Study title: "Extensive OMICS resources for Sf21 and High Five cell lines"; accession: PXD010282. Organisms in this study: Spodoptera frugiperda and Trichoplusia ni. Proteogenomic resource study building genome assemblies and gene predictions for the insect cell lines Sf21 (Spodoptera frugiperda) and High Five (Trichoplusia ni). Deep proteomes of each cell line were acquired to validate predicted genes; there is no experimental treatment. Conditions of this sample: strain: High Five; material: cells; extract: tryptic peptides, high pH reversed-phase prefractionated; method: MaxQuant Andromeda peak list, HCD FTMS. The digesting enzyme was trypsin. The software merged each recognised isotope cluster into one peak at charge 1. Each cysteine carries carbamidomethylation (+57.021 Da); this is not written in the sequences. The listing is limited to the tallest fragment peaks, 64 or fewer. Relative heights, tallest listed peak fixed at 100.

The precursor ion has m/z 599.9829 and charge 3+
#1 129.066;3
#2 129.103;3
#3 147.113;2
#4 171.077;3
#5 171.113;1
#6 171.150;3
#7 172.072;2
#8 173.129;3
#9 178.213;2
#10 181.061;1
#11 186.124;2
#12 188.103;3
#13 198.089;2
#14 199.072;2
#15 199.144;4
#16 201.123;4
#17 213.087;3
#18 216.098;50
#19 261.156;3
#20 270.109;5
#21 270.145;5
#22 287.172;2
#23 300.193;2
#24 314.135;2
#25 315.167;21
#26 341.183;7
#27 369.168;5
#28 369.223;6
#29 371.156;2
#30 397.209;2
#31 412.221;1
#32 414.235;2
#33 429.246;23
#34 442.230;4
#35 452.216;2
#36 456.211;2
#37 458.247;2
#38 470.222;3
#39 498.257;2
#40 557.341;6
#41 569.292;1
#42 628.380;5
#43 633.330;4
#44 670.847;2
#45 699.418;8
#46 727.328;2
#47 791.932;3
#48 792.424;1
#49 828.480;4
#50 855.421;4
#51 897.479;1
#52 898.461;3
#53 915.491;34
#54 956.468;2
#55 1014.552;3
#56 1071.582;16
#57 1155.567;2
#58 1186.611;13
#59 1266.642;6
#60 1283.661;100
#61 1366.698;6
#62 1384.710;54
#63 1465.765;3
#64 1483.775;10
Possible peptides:
  TNVVTPDGVSEAAKPANK: high
Chemical formula: C76H128N22O28 | Precursor error: +0.0 ppm | Explained intensity: 87% | Bonds covered: 14 of 17 | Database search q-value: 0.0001 | Protein's organism: Trichoplusia ni | Measured neutral mass: 1796.927 Da | Residues whose order the peaks leave open: T1-N2, S10-E11, P15-A16
Labelled peaks:
ion	m/z
y1 +K	147.11
y2 +N	261.16
y4 +PA	429.25
y5 +K	557.34
y6 +A	628.38
y7 +A	699.42
y9 +SE	915.49
y9^2	458.25
y10 +V	1014.55
y11 +G	1071.58
y12 +D	1186.61
y13 +P	1283.66
y14 +T	1384.71
y15 +V	1483.78
y16^2 +V	791.93
b2 +TN	216.10
b3 +V	315.17
b4 +V	414.24
y1-H2O	129.10
y4-NH3	412.22
y9-H2O	897.48
y9-NH3	898.46
y13-NH3	1266.64
y13-H2O^2	633.33
y14-H2O	1366.70
y15-H2O	1465.77
b2-H2O	198.09
b2-NH3	199.07
b4-NH3	397.21
b5-NH3	498.26
a2	188.10
a3	287.17
int. VV-CO	171.15
int. VT-CO	173.13
int. VV	199.14
int. VT	201.12
int. PD	213.09
int. PDG	270.11
int. VVT	300.19
int. TPD	314.14
int. TPDG	371.16
int. PDGVS	456.21